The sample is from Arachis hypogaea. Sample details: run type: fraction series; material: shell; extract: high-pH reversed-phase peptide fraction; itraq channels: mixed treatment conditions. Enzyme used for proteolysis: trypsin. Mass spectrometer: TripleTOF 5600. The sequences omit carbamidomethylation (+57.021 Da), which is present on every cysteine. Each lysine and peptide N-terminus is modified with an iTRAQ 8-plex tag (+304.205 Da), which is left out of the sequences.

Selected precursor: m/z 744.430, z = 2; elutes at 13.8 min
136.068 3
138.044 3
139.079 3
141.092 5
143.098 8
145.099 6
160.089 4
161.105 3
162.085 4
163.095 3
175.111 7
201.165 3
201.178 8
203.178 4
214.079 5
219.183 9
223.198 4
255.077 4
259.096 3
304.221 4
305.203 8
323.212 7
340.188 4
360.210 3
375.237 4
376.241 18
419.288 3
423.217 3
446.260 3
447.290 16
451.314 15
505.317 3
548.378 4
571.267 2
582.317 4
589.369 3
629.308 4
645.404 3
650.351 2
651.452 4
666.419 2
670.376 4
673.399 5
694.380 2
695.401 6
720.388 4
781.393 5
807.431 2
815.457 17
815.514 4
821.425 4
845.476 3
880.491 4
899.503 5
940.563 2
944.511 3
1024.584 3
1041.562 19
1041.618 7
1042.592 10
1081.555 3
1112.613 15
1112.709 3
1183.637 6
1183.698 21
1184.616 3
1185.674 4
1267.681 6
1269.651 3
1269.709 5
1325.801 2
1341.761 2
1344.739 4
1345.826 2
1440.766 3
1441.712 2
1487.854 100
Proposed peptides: {"AAPEPEITISR": "near certain, 99%"}
PTMs: only the fixed ones
Elemental formula: C58[13C]7H110N17[15N]O21
Intensity explained: 36%
Cleavages seen: 6 of 10
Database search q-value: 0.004
Interpreted peaks:
m/z 375.237: y(3)+
m/z 419.288: a(2)+
m/z 447.290: b(2)+
m/z 589.369: y(5)+
m/z 815.457: y(7)+
m/z 944.511: y(8)+
m/z 1041.562: y(9)+
m/z 1112.613: y(10)+
m/z 1487.854: precursor+